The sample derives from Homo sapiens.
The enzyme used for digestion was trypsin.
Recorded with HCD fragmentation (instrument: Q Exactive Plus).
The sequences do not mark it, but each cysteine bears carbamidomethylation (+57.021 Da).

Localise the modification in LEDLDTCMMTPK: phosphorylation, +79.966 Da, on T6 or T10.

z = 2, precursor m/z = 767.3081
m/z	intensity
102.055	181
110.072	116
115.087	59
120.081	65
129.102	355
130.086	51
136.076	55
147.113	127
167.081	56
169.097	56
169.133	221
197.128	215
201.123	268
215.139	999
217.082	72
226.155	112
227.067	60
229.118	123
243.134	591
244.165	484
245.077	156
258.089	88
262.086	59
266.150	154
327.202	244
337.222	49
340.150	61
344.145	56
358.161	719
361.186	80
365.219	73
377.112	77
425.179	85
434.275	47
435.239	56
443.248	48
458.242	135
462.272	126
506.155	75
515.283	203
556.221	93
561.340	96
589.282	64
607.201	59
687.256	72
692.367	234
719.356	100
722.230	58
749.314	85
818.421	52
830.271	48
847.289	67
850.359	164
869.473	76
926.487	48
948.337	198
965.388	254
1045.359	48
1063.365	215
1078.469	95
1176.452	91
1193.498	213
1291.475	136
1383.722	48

y3 at 425.179, y4 at 556.221 and y5 at 687.256 can be matched with the modification on T10, but not with it on T6. The site is T10, and the peptide is written LEDLDTCMMT(+79.97)PK.

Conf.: confident, 99%
Peak identities:
102.055	imm. E
129.102	y1-H2O
130.086	y1-NH3
147.113	y1
201.123	int. DL-CO
215.139	a2
217.082	int. DT
226.155	y2-H2O
227.067	int. ED-H2O
229.118	int. DL
243.134	b2
244.165	y2
245.077	int. ED
262.086	int. TC
327.202	y3-H3PO4
340.150	b3-H2O
344.145	int. DLD
358.161	b3
377.112	int. DTC
425.179	y3
458.242	y4-H3PO4
556.221	y4
589.282	y5-H3PO4
687.256	y5
749.314	y6-H3PO4
830.271	y6-NH3
847.289	y6
850.359	y7-H3PO4
948.337	y7
965.388	y8-H3PO4
1045.359	y8-H2O
1063.365	y8
1078.469	y9-H3PO4
1176.452	y9
1193.498	y10-H3PO4
1291.475	y10